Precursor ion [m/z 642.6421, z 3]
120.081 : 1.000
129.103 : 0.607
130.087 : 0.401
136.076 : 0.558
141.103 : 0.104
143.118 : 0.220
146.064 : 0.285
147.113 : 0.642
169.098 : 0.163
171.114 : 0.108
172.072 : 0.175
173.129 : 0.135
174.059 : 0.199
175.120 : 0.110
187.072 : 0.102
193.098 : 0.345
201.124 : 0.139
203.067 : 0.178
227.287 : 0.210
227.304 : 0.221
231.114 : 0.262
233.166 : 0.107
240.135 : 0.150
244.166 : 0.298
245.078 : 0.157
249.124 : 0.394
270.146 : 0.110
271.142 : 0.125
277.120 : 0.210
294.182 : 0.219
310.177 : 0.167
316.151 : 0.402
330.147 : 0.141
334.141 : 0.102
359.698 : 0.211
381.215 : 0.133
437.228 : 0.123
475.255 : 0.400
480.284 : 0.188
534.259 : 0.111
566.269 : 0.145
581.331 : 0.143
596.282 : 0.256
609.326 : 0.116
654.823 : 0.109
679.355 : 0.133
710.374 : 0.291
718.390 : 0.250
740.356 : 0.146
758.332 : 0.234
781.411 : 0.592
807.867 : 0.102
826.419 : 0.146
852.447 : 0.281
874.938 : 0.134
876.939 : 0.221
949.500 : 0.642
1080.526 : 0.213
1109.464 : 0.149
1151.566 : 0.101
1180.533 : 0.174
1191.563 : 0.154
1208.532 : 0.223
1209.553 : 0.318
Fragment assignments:
y1 147.113
y2 294.182
y5 581.331
y6 718.390
y6(2+) 359.698
y15(2+) 876.939
b1 174.059
b9 1109.464
b10 1208.532
y1-H2O 129.103
y1-NH3 130.087
b13-H2O(2+) 758.332
b14-H2O(2+) 807.867
a1 146.064
a10 1180.533
imm(F) 120.081
Suggested sequence: [Acetyl]-MEDDRVFSSVHSTVFK (90%)
Theoretical neutral mass: 1924.8989 Da
Explained intensity: 33%
Backbone bonds with an ion: 6 of 15
Measured neutral mass: 1924.904 Da

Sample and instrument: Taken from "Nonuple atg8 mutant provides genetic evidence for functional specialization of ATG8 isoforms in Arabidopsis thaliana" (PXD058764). The sample comes from Arabidopsis thaliana. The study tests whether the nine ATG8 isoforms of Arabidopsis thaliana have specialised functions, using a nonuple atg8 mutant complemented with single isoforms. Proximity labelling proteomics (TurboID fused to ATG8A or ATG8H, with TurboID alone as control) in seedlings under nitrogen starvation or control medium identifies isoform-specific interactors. Seedlings in ½ MS or nitrogen-free ½ MS overnight, 50 µM biotin 1 h; streptavidin pull-down, on-bead trypsin digestion; nanoLC C18 120 min gradient, Orbitrap Exploris 480 DDA with FAIMS (CV −45/−60/−75 V). Sample details: strain: Col-0; material: seedlings, 7-day-old; extract: streptavidin pull-down of biotinylated proteins, on-bead trypsin digest. Protease used: trypsin. Mass spectrometer: Orbitrap Exploris 480. Fragmentation method: HCD.